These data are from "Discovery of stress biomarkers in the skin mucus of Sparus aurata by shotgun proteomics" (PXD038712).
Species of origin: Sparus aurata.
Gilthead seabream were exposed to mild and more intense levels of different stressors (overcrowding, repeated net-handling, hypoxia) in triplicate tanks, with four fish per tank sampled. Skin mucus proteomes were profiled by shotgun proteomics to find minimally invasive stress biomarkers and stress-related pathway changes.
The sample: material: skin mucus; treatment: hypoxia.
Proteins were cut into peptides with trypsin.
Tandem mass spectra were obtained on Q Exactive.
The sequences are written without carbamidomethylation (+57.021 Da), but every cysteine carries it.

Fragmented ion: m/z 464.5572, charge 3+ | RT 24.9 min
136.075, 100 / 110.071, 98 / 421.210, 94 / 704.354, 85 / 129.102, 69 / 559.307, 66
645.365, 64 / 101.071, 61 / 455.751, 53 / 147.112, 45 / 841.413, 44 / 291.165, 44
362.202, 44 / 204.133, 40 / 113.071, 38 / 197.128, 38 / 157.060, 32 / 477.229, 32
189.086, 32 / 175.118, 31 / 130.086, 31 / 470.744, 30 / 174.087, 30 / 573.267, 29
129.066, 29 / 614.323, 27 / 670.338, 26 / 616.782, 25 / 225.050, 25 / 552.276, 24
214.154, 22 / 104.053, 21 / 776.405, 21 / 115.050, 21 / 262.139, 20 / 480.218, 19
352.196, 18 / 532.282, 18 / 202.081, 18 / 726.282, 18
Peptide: NSSYVHGGLDASGK
Probability: 99%
Next best: nothing close
Formula: C58H90N18O22
Bonds covered: 10 of 13
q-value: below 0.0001
Precursor neutral mass: 1390.650 Da
Labelled peaks: 110.071 is immonium H | 115.050 is GG internal | 129.102 is y1-H2O | 130.086 is y1-NH3 | 136.075 is immonium Y | 147.112 is y1 | 174.087 is a2 | 202.081 is b2 | 204.133 is y2 | 291.165 is y3 | 362.202 is y4 | 421.210 is y9²⁺ | 470.744 is y10²⁺ | 477.229 is y5 | 552.276 is y11²⁺ | 704.354 is y8 | 841.413 is y9